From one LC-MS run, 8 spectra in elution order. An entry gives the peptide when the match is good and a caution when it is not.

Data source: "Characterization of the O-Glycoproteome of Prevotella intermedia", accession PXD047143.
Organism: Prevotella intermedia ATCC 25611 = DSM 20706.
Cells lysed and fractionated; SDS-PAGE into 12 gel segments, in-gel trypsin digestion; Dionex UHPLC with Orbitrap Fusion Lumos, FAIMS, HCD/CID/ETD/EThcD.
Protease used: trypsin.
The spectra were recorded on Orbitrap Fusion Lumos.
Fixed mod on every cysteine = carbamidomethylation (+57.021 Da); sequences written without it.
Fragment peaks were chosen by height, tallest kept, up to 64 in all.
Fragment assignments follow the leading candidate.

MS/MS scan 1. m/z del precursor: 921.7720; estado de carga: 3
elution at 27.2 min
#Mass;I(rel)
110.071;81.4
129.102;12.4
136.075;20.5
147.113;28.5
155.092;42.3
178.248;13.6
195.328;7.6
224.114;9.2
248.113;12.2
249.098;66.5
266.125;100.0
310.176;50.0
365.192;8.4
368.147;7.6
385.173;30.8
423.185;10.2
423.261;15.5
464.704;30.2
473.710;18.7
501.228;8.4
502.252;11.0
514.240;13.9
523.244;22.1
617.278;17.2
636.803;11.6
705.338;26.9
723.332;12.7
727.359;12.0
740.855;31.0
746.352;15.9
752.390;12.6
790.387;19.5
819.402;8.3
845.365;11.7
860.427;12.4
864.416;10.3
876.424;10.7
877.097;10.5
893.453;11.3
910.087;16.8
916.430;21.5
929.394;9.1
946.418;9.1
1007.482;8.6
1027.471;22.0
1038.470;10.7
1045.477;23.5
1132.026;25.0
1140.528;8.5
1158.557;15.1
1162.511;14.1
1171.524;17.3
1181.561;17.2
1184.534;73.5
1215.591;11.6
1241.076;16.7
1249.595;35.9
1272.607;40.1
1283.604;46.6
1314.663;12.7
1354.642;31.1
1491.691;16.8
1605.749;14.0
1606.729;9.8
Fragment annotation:
m/z 110.071: Imm-H
m/z 129.102: y1-H2O
m/z 136.075: Imm-Y
m/z 147.113: y1
m/z 248.113: b2-H2O
m/z 249.098: b2-NH3
m/z 266.125: b2
m/z 310.176: y2
m/z 365.192: int QHV
m/z 385.173: b3-H2O
m/z 423.185: b7++
m/z 423.261: y3
m/z 464.704: b8-H2O++
m/z 473.710: b8++
m/z 502.252: b4
m/z 514.240: b9-H2O++
m/z 523.244: b9++
m/z 617.278: b5
m/z 636.803: b11++
m/z 705.338: b12++
m/z 740.855: b13++
m/z 746.352: y13++
m/z 752.390: y6
m/z 790.387: b14++
m/z 845.365: b7
m/z 929.394: b8-NH3
m/z 946.418: b8
m/z 1027.471: b9-H2O
m/z 1045.477: b9
m/z 1158.557: b10
m/z 1162.511: b21-NH3++
m/z 1184.534: y10
m/z 1241.076: y22-NH3++
m/z 1249.595: y22++
m/z 1272.607: b11
m/z 1283.604: y11
m/z 1354.642: y12
m/z 1491.691: y13
m/z 1605.749: y14
Proposed peptides: {"HQHVDNNTVINHAVGNCTSNQLYK": 0.99}
Modifications: only the fixed ones

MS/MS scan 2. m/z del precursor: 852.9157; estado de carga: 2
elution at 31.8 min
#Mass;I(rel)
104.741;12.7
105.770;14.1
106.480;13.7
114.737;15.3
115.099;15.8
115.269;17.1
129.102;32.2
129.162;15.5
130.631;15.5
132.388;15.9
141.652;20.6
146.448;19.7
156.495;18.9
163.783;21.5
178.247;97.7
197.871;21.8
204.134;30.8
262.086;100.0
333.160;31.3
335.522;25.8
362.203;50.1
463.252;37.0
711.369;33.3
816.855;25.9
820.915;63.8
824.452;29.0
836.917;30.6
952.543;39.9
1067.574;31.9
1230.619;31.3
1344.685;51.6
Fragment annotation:
m/z 129.102: y1-H2O
m/z 204.134: y2
m/z 262.086: b3
m/z 362.203: y4
m/z 463.252: y5
m/z 711.369: y7
m/z 820.915: precursor-CH4SO++
m/z 824.452: y8
m/z 952.543: y9
m/z 1067.574: y10
m/z 1230.619: y11
m/z 1344.685: y12
Proposed peptides: {"GGM[Oxidation]VNYDKLTFTGTGK": 0.99}
Modifications: oxidation on M3

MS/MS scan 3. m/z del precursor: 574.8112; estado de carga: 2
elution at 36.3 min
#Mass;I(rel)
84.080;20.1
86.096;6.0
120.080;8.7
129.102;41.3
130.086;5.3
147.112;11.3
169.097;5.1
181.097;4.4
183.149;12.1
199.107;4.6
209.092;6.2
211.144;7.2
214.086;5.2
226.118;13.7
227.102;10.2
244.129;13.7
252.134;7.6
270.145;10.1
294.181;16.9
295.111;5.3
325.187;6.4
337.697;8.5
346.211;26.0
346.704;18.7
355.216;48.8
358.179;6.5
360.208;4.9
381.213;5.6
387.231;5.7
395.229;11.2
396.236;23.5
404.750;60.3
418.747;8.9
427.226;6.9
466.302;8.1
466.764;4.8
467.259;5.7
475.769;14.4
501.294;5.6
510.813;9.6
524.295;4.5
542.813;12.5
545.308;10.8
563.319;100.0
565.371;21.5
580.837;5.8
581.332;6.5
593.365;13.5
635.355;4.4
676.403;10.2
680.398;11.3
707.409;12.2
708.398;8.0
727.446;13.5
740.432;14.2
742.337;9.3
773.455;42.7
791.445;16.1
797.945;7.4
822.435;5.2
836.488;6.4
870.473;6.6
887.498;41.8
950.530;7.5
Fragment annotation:
m/z 86.096: Imm-L/I
m/z 181.097: b2-CH4SO
m/z 294.181: b3-CH4SO
m/z 358.179: b3
m/z 501.294: y9++
m/z 542.813: precursor-CH4SO++
m/z 635.355: y5
m/z 727.446: y7-CH4SO
m/z 791.445: y7
m/z 887.498: y8-NH3
Proposed peptides: {"M[Oxidation]PIGVM[Oxidation]VTLR": 0.90}
Modifications: oxidation on M1 and oxidation on M6
Protein match: Large ribosomal subunit protein uL5 (rplE, A0A0H5B2S4)

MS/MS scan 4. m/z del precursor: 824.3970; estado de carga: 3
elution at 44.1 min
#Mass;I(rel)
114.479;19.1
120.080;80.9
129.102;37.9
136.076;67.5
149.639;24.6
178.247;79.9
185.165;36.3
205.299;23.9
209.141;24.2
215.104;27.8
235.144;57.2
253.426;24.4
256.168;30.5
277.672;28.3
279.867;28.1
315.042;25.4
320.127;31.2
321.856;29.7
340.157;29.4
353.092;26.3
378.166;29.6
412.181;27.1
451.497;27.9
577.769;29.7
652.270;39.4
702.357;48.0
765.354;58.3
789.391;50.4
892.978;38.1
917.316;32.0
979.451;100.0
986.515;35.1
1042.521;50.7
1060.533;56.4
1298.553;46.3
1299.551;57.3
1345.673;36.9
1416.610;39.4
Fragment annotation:
m/z 120.080: Imm-F
m/z 129.102: y1-H2O
m/z 209.141: a2
m/z 320.127: int DFG
m/z 652.270: b6
m/z 702.357: y6
m/z 765.354: b7
m/z 789.391: y7
m/z 979.451: b9
m/z 1042.521: y10-H2O
m/z 1060.533: y10
m/z 1298.553: b12
m/z 1299.551: b12 13C
m/z 1345.673: y13
Proposed peptides: {"HVENGDIVDFGDIGTLSPSFHSK": 0.90}
Modifications: none

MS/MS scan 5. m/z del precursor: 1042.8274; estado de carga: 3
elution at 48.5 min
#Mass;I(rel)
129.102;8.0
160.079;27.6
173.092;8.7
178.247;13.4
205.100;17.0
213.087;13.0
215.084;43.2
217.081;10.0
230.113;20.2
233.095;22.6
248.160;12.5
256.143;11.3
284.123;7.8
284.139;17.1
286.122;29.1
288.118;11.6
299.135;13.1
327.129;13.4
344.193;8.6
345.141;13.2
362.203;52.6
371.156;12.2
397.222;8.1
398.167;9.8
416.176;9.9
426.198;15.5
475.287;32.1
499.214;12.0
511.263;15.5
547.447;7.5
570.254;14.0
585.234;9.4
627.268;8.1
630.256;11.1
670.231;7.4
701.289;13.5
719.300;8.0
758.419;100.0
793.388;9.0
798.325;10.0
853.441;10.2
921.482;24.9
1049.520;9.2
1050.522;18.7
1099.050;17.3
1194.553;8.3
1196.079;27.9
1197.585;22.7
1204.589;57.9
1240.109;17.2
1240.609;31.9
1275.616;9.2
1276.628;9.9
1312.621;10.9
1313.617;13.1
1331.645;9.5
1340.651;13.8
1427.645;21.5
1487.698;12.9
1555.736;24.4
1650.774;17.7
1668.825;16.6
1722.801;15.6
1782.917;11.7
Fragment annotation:
m/z 129.102: y1-H2O
m/z 173.092: y3-NH3++
m/z 205.100: a2
m/z 213.087: int PD
m/z 215.084: b2-H2O
m/z 217.081: int SE
m/z 230.113: int TAG
m/z 233.095: b2
m/z 248.160: y2
m/z 256.143: int PW-CO
m/z 284.123: int APD
m/z 284.139: int PW
m/z 286.122: b3-H2O
m/z 288.118: int SEA
m/z 344.193: y3-H2O
m/z 345.141: int AGSE
m/z 362.203: y3
m/z 397.222: int PWI
m/z 426.198: int PDVN
m/z 475.287: y4
m/z 511.263: int PWIN
m/z 627.268: int PDVNNS
m/z 630.256: b7-H2O
m/z 701.289: b8-H2O
m/z 719.300: b8
m/z 758.419: y6
m/z 921.482: y7
m/z 1050.522: y8
m/z 1196.079: y20-NH3++
m/z 1197.585: y9
m/z 1204.589: y20++
m/z 1240.109: y21++
m/z 1240.609: y21++ 13C
m/z 1275.616: y22++
m/z 1312.621: y10
m/z 1313.617: y10 13C
m/z 1331.645: y23-NH3++
m/z 1427.645: y11
m/z 1555.736: y12
m/z 1668.825: y13
Proposed peptides: {"MTAGSEAAPDVNNSLIKDDFEYPWINTK": 0.99}
Modifications: none

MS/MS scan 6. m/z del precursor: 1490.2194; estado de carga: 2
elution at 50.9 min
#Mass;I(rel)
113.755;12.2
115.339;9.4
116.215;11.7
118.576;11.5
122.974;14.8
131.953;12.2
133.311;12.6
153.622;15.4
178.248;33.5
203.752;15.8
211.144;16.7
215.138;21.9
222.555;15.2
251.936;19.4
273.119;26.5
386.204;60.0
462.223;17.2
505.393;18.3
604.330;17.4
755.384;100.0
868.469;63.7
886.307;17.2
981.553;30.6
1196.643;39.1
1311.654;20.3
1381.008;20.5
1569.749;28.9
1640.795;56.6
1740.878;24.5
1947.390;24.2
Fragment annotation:
m/z 215.138: b2
m/z 273.119: int TGN
m/z 386.204: b4
m/z 755.384: y6
m/z 868.469: y7
m/z 981.553: y8
m/z 1196.643: y10
m/z 1569.749: y13
m/z 1640.795: y14
Proposed peptides: {"ITGNITDQPNDAVAEEDNTLIGYNVFR": 0.90}
Modifications: none

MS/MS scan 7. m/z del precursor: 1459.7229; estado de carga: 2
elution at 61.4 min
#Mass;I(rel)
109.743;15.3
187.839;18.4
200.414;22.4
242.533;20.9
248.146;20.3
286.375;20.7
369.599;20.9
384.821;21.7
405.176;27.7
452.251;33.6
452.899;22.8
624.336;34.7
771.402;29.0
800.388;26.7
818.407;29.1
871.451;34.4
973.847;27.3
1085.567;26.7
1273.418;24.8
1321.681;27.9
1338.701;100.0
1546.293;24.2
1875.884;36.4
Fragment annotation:
m/z 405.176: b3
m/z 452.251: y4
m/z 624.336: y6
m/z 771.402: y7
m/z 800.388: b8-H2O
m/z 818.407: b8
m/z 1085.567: y10
m/z 1321.681: y26++
m/z 1338.701: y13
Proposed peptides: {"FEQAGLTAILGCGFDPGVSQVFTAYAAK": 0.90}
Modifications: only the fixed ones

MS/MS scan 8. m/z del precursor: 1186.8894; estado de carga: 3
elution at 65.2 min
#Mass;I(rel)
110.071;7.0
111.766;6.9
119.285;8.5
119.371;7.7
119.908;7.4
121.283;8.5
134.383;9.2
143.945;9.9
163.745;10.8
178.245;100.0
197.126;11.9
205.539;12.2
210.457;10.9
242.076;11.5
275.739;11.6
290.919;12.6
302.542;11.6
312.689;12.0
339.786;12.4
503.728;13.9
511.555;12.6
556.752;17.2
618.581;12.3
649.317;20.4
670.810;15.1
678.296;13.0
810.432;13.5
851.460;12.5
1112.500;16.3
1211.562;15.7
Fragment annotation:
m/z 110.071: Imm-H
m/z 556.752: b10++
m/z 649.317: y5
m/z 670.810: b12++
m/z 1112.500: b10
m/z 1211.562: b11
Proposed peptides: {"HPGESEYLQAVEEVLESIEEVYNQHPEFEK": 0.60}